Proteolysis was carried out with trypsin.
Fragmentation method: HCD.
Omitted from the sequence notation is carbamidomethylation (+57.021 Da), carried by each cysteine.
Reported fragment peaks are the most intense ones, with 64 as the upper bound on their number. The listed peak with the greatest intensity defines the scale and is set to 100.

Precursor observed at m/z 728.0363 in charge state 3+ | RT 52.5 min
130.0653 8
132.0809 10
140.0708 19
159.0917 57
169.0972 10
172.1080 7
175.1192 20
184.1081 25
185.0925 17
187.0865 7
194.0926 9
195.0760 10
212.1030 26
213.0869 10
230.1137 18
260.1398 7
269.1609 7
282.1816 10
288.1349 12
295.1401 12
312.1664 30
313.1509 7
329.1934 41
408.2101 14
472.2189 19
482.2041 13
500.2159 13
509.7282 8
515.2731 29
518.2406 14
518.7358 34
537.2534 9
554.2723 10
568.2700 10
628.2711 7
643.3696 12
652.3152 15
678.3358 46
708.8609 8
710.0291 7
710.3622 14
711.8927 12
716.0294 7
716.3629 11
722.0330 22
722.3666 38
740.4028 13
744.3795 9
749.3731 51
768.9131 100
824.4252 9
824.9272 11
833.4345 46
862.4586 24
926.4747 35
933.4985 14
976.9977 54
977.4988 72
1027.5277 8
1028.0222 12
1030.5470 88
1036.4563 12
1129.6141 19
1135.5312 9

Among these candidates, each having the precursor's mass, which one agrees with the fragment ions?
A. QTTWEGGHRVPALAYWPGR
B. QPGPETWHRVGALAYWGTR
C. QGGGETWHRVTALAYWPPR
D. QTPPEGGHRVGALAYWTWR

Answer: A, QTTWEGGHRVPALAYWPGR. Matched ions (b and y): 17 for A, 3 for B, 2 for C and 4 for D.

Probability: 0.99
Labelled peaks:
175.1192,y1
329.1934,y3
515.2731,y4
678.3358,y5
749.3731,y6
862.4586,y7
933.4985,y8
1030.5470,y9
1129.6141,y10
711.8927,y12(2+)
740.4028,y13(2+)
768.9131,y14(2+)
833.4345,y15(2+)
926.4747,y16(2+)
976.9977,y17(2+)
1027.5277,y18(2+)
230.1137,b2
312.1664,y3-NH3
824.4252,y15-H2O(2+)
824.9272,y15-NH3(2+)
212.1030,b2-H2O
213.0869,b2-NH3
313.1509,b3-H2O
500.2159,b4-NH3
628.2711,b5-H2O
1036.4563,b9-NH3
518.2406,b9-H2O(2+)
518.7358,b9-NH3(2+)
1135.5312,b10-NH3
568.2700,b10-NH3(2+)
652.3152,b12-NH3(2+)
708.8609,b13-NH3(2+)
744.3795,b14-NH3(2+)
722.0330,parent-H2O(3+)
722.3666,parent-NH3(3+)
169.0972,internal PA
260.1398,internal TW-CO
282.1816,internal PAL
288.1349,internal TW
408.2101,internal GGHR
159.0917,immonium W
977.4988,y17(2+)+i
1028.0222,y18(2+)+i